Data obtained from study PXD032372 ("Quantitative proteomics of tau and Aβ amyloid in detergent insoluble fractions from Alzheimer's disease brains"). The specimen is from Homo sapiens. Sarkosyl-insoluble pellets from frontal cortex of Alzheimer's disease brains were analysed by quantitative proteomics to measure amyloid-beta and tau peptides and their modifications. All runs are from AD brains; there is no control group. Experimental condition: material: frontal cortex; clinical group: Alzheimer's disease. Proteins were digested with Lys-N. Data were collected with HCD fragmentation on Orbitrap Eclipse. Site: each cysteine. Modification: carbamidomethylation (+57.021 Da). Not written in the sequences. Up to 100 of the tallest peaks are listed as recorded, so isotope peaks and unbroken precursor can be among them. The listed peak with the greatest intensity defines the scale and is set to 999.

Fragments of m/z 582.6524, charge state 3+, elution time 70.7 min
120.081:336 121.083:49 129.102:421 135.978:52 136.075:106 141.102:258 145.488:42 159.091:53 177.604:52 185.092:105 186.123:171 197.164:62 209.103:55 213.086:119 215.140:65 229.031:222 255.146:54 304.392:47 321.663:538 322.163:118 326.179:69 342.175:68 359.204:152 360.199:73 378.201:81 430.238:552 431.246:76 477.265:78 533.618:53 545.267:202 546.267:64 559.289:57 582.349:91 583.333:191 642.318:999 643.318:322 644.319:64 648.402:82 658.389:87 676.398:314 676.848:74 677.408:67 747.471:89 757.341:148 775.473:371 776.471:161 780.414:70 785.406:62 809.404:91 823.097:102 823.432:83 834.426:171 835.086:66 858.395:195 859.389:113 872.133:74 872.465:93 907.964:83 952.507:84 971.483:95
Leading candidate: GKLYTLVLTDPDAPSR (probable, 85%)
Modified residues: none; Explained intensity: 63%; Bonds covered: 9 of 15
Annotated peaks: imm Y = 136.08, b3-H2O++ = 141.10, internal PS = 185.09, b2 = 186.12, internal DP = 213.09, internal TL = 215.14, y6++ = 321.66, y6++ M+1 = 322.16, y3-NH3 = 342.18, y3 = 359.20, internal LYT = 378.20, y4 = 430.24, y4 M+1 = 431.25, y5 = 545.27, y5 M+1 = 546.27, y6 = 642.32, y6 M+1 = 643.32, y6 M+2 = 644.32, a6 = 648.40, b6-H2O = 658.39, b6 = 676.40, a7 = 747.47, y7 = 757.34, b7 = 775.47, b7 M+1 = 776.47, y8 = 858.40, y9 = 971.48